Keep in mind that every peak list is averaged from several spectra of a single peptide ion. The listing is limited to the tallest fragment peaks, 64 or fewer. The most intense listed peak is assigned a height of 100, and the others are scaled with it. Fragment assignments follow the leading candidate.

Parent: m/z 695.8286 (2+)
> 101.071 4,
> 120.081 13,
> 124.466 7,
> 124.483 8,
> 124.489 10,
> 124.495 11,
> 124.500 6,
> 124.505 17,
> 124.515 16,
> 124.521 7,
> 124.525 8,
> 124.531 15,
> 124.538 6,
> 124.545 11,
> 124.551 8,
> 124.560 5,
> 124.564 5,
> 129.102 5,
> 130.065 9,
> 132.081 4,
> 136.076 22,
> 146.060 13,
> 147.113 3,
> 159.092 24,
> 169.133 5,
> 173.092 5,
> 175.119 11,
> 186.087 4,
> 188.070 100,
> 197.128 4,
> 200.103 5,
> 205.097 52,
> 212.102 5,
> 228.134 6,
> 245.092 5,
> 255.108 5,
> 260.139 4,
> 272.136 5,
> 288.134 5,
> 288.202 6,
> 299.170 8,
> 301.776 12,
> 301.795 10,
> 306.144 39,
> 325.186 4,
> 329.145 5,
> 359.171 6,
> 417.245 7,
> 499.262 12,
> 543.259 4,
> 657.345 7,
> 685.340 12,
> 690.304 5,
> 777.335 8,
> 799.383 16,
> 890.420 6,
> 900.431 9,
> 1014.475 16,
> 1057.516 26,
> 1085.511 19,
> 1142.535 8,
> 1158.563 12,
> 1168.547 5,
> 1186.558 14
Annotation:
- 159.09: immonium W
- 205.10: y1
- 255.11: b2-NH3
- 272.14: b2
- 288.13: y2-H2O
- 306.14: y2
- 359.17: y3-H2O
- 499.26: b4
- 543.26: b9 2+
- 657.35: a5
- 685.34: b5
- 799.38: b6
- 900.43: b7
- 1014.48: b8
- 1057.52: a9
- 1085.51: b9
- 1158.56: a10
- 1168.55: b10-H2O
- 1186.56: b10
Potential peptides: {"DRLNWNTNATW": "99%"}
PTMs: none | Theoretical neutral mass: 1389.6426 Da | Bonds covered: 8 of 10

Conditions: The material is from Escherichia coli. The fragmentation method was HCD.